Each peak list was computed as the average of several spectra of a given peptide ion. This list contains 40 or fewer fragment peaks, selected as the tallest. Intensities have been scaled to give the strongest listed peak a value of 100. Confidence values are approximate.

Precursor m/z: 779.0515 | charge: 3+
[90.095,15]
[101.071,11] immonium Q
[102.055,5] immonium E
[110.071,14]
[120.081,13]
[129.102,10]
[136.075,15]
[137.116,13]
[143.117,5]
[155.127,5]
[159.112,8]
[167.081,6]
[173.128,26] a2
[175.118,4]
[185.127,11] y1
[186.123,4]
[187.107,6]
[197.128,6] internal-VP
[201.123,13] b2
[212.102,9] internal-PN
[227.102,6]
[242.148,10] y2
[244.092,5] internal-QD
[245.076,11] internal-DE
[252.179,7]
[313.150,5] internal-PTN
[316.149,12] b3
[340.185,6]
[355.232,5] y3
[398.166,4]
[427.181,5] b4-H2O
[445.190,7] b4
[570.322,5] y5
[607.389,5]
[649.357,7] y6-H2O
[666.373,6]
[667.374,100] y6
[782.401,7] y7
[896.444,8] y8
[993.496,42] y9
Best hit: SLDELQDGSQVAVPNDPTNLGR(+10), 0.99
Theoretical neutral mass: 2334.1327 Da
Bonds covered: 11 of 21
Protein match: D-methionine-binding lipoprotein MetQ (metQ, P28635)
Protein's organism: Escherichia coli

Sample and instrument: Sample organism: Escherichia coli. Fragmentation = HCD.